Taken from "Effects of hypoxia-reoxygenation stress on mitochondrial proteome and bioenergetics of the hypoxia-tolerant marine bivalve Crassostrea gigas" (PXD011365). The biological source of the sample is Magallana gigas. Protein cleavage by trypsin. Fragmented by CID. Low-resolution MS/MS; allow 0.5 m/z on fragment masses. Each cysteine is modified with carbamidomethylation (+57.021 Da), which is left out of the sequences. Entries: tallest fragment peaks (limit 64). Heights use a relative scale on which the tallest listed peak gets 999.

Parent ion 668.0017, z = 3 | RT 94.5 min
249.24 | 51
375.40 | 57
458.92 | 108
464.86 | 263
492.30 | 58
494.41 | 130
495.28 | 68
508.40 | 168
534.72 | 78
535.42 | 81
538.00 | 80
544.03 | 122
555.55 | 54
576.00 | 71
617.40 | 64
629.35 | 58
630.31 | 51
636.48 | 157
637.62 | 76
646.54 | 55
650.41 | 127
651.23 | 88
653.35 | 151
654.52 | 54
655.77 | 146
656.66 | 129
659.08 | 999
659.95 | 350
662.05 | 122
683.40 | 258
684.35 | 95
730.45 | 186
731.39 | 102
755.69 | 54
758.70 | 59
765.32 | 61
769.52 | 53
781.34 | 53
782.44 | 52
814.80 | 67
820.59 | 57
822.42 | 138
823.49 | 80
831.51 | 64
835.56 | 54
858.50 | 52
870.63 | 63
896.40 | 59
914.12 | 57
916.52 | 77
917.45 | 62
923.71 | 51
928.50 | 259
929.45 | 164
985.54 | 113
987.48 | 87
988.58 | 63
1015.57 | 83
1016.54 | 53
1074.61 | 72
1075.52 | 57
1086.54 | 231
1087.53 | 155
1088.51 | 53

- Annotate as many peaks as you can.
  458.92 b(7)(2+) | 464.86 y(8)(2+) | 492.30 y(4) | 494.41 b(8)(2+) | 508.40 y(9)(2+) | 538.00 b(9)(2+) | 544.03 y(10)(2+) | 617.40 b(5) | 629.35 y(5) | 662.05 parent-18(3+) | 730.45 b(6) | 731.39 b(6) 13C | 831.51 y(7) | 916.52 b(7) | 923.71 y(16)(2+) | 928.50 y(8) | 929.45 y(8) 13C | 987.48 b(8) | 988.58 b(8) 13C | 1015.57 y(9) | 1016.54 y(9) 13C | 1074.61 b(9) | 1075.52 b(9) 13C | 1086.54 y(10) | 1087.53 y(10) 13C

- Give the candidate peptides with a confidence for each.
  RPAEYLWASPSDHFGLR (almost certain, 99%)

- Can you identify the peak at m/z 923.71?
  m/z 923.71 corresponds to y(16)(2+), i.e. the last 16 residues (PAEYLWASPSDHFGLR), charge 2+.

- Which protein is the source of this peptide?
  Neuroglian (A0A8W8M0R5), residues 324 to 340; the same sequence is also encoded elsewhere (other genes: 2).